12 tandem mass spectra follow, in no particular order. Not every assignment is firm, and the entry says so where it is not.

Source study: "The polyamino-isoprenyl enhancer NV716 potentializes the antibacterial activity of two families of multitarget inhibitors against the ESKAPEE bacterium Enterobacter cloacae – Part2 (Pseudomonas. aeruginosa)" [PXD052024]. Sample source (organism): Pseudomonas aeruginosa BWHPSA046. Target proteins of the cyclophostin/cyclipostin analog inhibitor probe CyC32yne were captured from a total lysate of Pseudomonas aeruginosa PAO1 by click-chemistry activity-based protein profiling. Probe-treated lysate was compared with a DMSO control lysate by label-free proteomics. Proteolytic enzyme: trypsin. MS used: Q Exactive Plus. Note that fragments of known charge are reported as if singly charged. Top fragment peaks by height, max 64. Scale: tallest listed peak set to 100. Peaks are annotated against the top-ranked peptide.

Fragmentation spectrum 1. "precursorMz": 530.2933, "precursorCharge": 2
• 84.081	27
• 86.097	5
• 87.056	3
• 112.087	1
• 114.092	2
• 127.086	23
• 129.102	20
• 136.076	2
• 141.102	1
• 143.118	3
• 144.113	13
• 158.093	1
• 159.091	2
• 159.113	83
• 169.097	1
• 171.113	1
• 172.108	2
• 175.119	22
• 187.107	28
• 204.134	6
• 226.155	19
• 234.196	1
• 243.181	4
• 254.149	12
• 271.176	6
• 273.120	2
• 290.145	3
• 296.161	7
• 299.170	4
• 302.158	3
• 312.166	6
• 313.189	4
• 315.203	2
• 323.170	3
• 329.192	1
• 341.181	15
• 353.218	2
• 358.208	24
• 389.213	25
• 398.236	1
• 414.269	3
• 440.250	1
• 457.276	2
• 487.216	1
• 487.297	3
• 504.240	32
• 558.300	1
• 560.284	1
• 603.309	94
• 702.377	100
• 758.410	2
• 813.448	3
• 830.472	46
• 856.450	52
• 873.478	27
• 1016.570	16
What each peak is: R-NH3 immonium = 112.087 | y1-NH3 = 158.093 | a2 = 159.113 | b2-H2O = 169.097 | y1 = 175.119 | b2 = 187.107 | int(VK(carb)-CO) = 243.181 | int(VK(carb)) = 271.176 | y2-NH3 = 273.120 | y2 = 290.145 | y5^2 = 302.158 | b3-NH3 = 341.181 | b3 = 358.208 | y3 = 389.213 | b4-NH3 = 440.250 | b4 = 457.276 | y4-NH3 = 487.216 | y4 = 504.240 | y5 = 603.309 | y6 = 702.377 | y7-NH3 = 856.450 | y7 = 873.478
First choice: SVK(carb)VVDVDR (0.90)
PTMs: carbamylation on K3
Molecular formula: C44H78N14O16
Theoretical neutral mass: 1058.5720 Da
Protein: Phosphoenolpyruvate synthase (ppsA, Q02KR1)
Organism: Pseudomonas aeruginosa
Order taken from the database: S1-V2

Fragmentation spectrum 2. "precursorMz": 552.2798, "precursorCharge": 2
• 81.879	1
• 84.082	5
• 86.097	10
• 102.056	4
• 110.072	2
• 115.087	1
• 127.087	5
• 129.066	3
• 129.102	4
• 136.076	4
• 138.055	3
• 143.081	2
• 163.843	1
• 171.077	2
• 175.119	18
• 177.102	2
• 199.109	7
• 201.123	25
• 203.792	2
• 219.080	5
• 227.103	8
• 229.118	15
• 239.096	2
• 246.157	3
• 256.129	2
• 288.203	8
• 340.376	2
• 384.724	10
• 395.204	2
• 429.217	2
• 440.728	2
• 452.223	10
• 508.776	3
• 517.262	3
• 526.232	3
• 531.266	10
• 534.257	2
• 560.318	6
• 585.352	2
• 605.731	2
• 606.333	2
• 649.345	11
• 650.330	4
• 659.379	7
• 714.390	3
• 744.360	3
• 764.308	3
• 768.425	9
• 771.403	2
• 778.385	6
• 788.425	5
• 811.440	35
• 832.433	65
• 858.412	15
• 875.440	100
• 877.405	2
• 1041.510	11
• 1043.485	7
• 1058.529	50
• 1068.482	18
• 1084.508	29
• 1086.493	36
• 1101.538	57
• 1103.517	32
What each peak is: E immonium = 102.056 | y1 = 175.119 | a2 = 201.123 | b2 = 229.118 | y7-H2O^2 = 429.217 | y5 = 649.345 | y6-CH4SO = 714.390 | y6 = 778.385 | y7-CH4SO = 811.440 | y7-NH3 = 858.412 | y7 = 875.440
First choice: VEPEGK(carb)VM(ox)R (0.85)
PTMs: carbamylation on K6 and oxidation on M8
Molecular formula: C45H78N14O16S
Theoretical neutral mass: 1102.5441 Da
Order taken from the database: V1-E2, G5-M8

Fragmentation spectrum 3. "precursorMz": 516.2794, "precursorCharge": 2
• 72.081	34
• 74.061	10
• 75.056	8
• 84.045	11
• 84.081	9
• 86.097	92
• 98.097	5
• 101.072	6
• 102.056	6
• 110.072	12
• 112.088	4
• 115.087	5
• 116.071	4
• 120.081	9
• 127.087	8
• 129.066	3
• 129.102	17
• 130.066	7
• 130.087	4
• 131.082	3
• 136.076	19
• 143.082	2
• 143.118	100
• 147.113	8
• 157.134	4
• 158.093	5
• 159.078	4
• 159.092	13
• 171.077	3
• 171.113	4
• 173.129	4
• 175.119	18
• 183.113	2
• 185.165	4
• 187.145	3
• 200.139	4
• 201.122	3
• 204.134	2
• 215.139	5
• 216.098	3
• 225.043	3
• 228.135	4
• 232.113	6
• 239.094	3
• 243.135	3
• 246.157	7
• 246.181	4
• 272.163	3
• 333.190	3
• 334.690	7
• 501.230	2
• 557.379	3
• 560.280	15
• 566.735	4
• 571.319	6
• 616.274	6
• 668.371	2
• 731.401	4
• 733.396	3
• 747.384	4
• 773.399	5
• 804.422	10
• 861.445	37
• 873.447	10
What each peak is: V immonium = 72.081 | E-H2O immonium = 84.045 | K-NH3 immonium = 84.081 | L/I immonium = 86.097 | E immonium = 102.056 | y1-H2O = 129.102 | y1-NH3 = 130.087 | a1 = 143.118 | y1 = 147.113 | W immonium = 159.092 | b1 = 171.113 | a2 = 200.139 | b2 = 228.135 | y2 = 246.181 | b5 = 501.230 | y7 = 804.422 | y8 = 861.445
First choice: (cam)-IGGSEWVVK (0.35); IGGSE(cam)WVVK (0.10)
Positional isomers that this scan does not fully resolve.

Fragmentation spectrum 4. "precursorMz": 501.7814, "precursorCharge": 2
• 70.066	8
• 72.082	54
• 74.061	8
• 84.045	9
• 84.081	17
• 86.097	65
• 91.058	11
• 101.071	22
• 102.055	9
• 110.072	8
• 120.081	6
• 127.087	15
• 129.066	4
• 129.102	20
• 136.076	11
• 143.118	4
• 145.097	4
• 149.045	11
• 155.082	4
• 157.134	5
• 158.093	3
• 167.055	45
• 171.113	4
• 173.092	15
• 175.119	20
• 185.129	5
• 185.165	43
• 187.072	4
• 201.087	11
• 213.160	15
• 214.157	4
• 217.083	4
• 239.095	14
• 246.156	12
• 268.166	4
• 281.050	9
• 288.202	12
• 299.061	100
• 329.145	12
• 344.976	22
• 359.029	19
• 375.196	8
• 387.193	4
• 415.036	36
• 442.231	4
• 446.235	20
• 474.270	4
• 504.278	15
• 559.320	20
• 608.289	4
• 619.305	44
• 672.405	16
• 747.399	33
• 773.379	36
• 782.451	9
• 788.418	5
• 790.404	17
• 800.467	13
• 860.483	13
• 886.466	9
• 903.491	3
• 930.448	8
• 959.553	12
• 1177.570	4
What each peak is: V immonium = 72.082 | E-H2O immonium = 84.045 | L/I immonium = 86.097 | E immonium = 102.055 | y1-NH3 = 158.093 | y1 = 175.119 | a2 = 185.165 | b2 = 213.160 | y2 = 288.202 | y6-NH3^2 = 387.193 | y4 = 504.278 | y5 = 619.305 | y6-NH3 = 773.379 | y6 = 790.404 | y7-NH3 = 886.466 | y7 = 903.491
First choice: VLK(carb)DSELR (0.90)
PTMs: carbamylation on K3
Molecular formula: C42H75N13O15
Theoretical neutral mass: 1001.5506 Da
Order taken from the database: S5-E6

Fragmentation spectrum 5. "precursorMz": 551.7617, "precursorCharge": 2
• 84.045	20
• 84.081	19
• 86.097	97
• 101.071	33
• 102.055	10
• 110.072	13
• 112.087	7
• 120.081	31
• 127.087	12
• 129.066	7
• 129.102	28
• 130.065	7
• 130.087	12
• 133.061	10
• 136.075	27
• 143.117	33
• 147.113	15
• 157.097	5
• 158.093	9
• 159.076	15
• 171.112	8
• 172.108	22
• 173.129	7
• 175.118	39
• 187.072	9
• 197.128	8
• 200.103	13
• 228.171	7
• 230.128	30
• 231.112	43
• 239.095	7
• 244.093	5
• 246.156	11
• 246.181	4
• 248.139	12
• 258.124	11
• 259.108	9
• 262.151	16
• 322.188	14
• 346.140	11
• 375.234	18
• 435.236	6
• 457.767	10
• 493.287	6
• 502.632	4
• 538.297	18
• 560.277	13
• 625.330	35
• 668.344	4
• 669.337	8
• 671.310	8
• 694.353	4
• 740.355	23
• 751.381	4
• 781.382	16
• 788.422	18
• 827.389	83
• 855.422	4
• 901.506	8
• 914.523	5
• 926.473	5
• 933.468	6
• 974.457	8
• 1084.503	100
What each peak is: Q-NH3 immonium = 84.045 | L/I immonium = 86.097 | a1 = 101.071 | R-NH3 immonium = 112.087 | F immonium = 120.081 | Y immonium = 136.075 | y1-NH3 = 158.093 | y1 = 175.118 | a2 = 248.139 | b2-H2O = 258.124 | b2-NH3 = 259.108 | y2 = 262.151 | b3-NH3 = 346.140 | y3 = 375.234 | y4 = 538.297 | y5 = 625.330 | y6 = 740.355 | y7 = 827.389 | y8 = 974.457
First choice: QFSS(fo)SYLSR (0.90)
PTMs: formylation on S4
Molecular formula: C48H71N13O17
Theoretical neutral mass: 1101.5091 Da
Protein: Keratin, type I cytoskeletal 9 (KRT9, P35527)
Organism: Homo sapiens
Order taken from the database: none

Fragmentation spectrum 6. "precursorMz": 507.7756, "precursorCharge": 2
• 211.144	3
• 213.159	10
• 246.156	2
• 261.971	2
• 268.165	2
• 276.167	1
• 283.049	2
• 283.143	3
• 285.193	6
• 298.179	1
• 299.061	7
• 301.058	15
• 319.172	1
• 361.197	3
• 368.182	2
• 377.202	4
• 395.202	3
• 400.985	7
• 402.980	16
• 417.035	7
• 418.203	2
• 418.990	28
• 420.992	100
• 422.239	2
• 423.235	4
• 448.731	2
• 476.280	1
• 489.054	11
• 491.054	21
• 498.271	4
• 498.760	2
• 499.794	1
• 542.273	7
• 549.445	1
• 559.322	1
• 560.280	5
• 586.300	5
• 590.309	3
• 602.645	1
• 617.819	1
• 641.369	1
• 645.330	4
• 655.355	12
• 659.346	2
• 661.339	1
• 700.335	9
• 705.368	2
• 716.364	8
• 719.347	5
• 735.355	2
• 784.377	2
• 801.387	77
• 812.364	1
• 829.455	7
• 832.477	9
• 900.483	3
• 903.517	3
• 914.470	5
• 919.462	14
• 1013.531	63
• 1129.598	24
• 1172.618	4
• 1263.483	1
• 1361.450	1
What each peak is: b2 = 213.159 | y2 = 276.167 | y3 = 423.235 | y7-H2O^2 = 448.731 | precursor-H2O^2 = 498.271 | precursor-NH3^2 = 498.760 | y4 = 586.300 | y5 = 700.335 | y6 = 801.387 | y7 = 914.470
First choice: VITNYFTR selected as M+1 (0.99)
PTMs: none
Molecular formula: C47H72N12O13
Theoretical neutral mass: 1012.5342 Da
Protein: Bis(5'-nucleosyl)-tetraphosphatase, symmetrical (apaH, Q9I5U7)
Organism: Pseudomonas aeruginosa
Order taken from the database: T7-R8

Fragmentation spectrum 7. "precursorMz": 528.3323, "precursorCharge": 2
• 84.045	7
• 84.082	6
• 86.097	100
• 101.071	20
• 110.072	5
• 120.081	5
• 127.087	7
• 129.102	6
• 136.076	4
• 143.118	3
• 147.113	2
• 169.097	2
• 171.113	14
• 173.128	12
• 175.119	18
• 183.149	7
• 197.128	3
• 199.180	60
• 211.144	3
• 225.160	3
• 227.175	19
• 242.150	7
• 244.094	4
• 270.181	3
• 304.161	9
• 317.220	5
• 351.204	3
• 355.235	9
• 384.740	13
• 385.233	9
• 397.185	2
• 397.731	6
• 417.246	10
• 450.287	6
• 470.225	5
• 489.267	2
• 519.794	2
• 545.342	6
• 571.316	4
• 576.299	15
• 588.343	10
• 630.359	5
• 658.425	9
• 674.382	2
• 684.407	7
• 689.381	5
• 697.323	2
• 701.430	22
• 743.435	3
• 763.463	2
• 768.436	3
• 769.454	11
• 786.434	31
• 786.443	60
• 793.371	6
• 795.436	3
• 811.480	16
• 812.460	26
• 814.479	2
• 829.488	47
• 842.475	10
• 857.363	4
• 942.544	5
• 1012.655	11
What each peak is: E-H2O immonium = 84.045 | L/I immonium = 86.097 | Q immonium = 101.071 | y1 = 175.119 | a2 = 199.180 | b2 = 227.175 | int(IQ) = 242.150 | y2 = 304.161 | b3 = 355.235 | y3 = 417.246 | y4-NH3 = 571.316 | y4 = 588.343 | y5-NH3 = 684.407 | y5 = 701.430 | y6-H2O = 811.480 | y6-NH3 = 812.460 | y6 = 829.488
First choice: LIQLK(carb)IER (0.90)
PTMs: carbamylation on K5
Molecular formula: C47H86N14O13
Theoretical neutral mass: 1054.6499 Da
Protein: Chaperone protein ClpB (clpB, Q9HVN5)
Organism: Pseudomonas aeruginosa
Order taken from the database: none

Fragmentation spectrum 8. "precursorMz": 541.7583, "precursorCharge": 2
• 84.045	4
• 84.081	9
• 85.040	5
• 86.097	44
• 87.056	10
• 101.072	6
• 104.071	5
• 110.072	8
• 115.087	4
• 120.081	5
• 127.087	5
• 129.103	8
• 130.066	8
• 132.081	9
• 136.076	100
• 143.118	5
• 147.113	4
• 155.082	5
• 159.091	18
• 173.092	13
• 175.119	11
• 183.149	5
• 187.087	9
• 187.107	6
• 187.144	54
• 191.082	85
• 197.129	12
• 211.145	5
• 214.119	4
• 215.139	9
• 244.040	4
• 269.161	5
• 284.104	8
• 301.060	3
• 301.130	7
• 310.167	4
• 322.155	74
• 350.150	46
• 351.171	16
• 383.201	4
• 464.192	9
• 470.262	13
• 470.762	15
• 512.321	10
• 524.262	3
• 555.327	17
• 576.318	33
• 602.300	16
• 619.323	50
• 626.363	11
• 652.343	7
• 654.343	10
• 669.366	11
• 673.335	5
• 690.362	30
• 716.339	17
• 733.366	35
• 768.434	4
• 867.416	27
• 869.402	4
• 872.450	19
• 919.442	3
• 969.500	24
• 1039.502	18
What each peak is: K-NH3 immonium = 84.081 | N immonium = 87.056 | y1-H2O = 129.103 | Y immonium = 136.076 | y1 = 147.113 | W immonium = 159.091 | y2-NH3 = 187.107 | y5^2 = 310.167 | a2 = 322.155 | b2 = 350.150 | y3 = 351.171 | int(NPK(carb)) = 383.201 | b3 = 464.192 | y5-CH4SO = 555.327 | y5-NH3 = 602.300 | y5 = 619.323 | y6-CH4SO = 669.366 | y6-NH3 = 716.339 | y6 = 733.366 | y7 = 919.442
First choice: YWNPK(carb)M(ox)GK (0.90)
PTMs: carbamylation on K5 and oxidation on M6
Molecular formula: C49H71N13O13S
Theoretical neutral mass: 1081.5015 Da
Protein: Small ribosomal subunit protein uS2 (rpsB, O82850)
Organism: Pseudomonas aeruginosa
Order taken from the database: P4-K5, M6-G7

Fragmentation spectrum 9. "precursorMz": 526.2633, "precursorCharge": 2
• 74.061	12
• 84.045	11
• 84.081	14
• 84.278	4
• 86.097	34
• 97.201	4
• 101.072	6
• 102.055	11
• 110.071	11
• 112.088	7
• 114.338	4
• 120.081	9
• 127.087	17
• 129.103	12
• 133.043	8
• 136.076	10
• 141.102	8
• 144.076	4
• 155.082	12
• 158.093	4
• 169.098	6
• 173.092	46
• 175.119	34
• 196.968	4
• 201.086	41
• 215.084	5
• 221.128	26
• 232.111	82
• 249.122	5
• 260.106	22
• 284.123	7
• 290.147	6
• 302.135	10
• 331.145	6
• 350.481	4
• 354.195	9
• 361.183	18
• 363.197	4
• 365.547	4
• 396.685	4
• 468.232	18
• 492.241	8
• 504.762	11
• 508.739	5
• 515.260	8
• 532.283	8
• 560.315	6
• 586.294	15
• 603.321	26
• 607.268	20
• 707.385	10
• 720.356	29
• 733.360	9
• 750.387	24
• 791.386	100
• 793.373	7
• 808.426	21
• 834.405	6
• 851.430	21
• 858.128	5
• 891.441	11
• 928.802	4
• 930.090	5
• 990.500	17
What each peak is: T immonium = 74.061 | E-H2O immonium = 84.045 | E immonium = 102.055 | R-NH3 immonium = 112.088 | F immonium = 120.081 | y1-NH3 = 158.093 | a2 = 173.092 | y1 = 175.119 | b2 = 201.086 | b3-H2O = 284.123 | y2 = 290.147 | b3 = 302.135 | y3 = 361.183 | y4-NH3 = 515.260 | y4 = 532.283 | y5-NH3 = 586.294 | y5 = 603.321 | y6-NH3 = 733.360 | y6 = 750.387 | y7-NH3 = 834.405 | y7 = 851.430
First choice: AETFAK(carb)ADR (0.90)
PTMs: carbamylation on K6
Molecular formula: C44H70N14O16
Theoretical neutral mass: 1050.5094 Da
Protein: Aspartate--tRNA(Asp/Asn) ligase (aspS, Q51422)
Organism: Pseudomonas aeruginosa
Order taken from the database: A1-E2

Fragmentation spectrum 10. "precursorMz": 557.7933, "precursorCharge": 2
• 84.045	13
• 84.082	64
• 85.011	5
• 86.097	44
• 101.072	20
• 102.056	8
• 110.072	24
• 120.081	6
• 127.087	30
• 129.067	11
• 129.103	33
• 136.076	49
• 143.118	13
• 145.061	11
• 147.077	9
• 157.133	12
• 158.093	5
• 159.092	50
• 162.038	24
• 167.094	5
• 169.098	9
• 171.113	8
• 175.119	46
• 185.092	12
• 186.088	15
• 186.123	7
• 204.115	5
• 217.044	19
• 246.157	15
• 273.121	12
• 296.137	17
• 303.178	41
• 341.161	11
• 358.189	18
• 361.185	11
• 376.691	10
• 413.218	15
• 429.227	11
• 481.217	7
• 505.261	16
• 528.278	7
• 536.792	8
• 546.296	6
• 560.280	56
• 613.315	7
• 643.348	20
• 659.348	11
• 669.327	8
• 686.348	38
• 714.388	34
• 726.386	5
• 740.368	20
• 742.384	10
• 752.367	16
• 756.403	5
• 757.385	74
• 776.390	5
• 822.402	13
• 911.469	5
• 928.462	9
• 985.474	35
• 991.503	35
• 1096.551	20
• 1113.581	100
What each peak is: Q-NH3 immonium = 84.045 | K-NH3 immonium = 84.082 | L/I immonium = 86.097 | Q immonium = 101.072 | F immonium = 120.081 | Y immonium = 136.076 | y1-NH3 = 158.093 | b2-NH3 = 169.098 | y1 = 175.119 | b2 = 186.123 | y2 = 303.178 | y4 = 613.315 | y5 = 726.386 | y7 = 928.462 | y8 = 985.474
First choice: KGSDLYFQR selected as M+1 (0.90)
PTMs: none
Molecular formula: C50H76N14O15
Theoretical neutral mass: 1112.5615 Da
Order taken from the database: S3-D4, Y6-F7

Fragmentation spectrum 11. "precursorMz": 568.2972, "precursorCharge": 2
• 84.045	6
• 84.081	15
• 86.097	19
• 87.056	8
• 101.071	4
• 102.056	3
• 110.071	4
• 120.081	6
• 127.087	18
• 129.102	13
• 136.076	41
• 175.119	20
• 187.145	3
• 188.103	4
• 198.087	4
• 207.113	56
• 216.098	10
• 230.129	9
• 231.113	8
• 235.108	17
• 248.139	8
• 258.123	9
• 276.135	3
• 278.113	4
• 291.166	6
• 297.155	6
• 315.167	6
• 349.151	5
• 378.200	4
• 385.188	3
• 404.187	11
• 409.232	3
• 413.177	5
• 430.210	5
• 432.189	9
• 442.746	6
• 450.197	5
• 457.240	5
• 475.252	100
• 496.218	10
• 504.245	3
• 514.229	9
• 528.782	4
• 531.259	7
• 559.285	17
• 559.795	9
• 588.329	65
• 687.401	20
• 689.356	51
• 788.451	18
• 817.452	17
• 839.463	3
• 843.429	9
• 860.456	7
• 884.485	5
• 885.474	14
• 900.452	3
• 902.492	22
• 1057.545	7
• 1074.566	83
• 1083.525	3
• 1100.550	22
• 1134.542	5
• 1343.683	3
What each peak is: Q-NH3 immonium = 84.045 | L/I immonium = 86.097 | N immonium = 87.056 | a1 = 101.071 | F immonium = 120.081 | y1 = 175.119 | a2 = 248.139 | b2-H2O = 258.123 | b2 = 276.135 | y3 = 404.187 | b3-NH3 = 430.210 | b4-NH3 = 531.259 | precursor-H2O^2 = 559.285 | y6 = 689.356 | y7-NH3 = 843.429 | y7 = 860.456
First choice: QFK(carb)TLANDR (0.90)
PTMs: carbamylation on K3
Molecular formula: C48H78N16O16
Theoretical neutral mass: 1134.5782 Da
Order taken from the database: Q1-F2, T4-A6, N7-D8

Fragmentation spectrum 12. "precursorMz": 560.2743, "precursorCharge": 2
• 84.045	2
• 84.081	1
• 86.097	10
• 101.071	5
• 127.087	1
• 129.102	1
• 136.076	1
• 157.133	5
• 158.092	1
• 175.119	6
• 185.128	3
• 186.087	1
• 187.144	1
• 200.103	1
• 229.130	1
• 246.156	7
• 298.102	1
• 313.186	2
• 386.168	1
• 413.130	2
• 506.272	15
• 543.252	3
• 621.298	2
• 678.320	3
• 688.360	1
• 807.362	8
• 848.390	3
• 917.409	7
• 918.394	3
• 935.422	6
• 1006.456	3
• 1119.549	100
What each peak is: Q-NH3 immonium = 84.045 | L/I immonium = 86.097 | Q immonium = 101.071 | a2 = 157.133 | y1-NH3 = 158.092 | y1 = 175.119 | b2 = 185.128 | b3 = 313.186 | int(AQE(cam)) = 386.168 | y4 = 506.272 | y5 = 621.298 | y6 = 807.362 | y7-H2O = 917.409 | y7-NH3 = 918.394 | y7 = 935.422 | y8 = 1006.456 | precursor = 1119.549
First choice: LAQE(cam)DPSFR (0.40); LAQED(cam)PSFR (0.35)
Positional isomers that this scan does not fully resolve.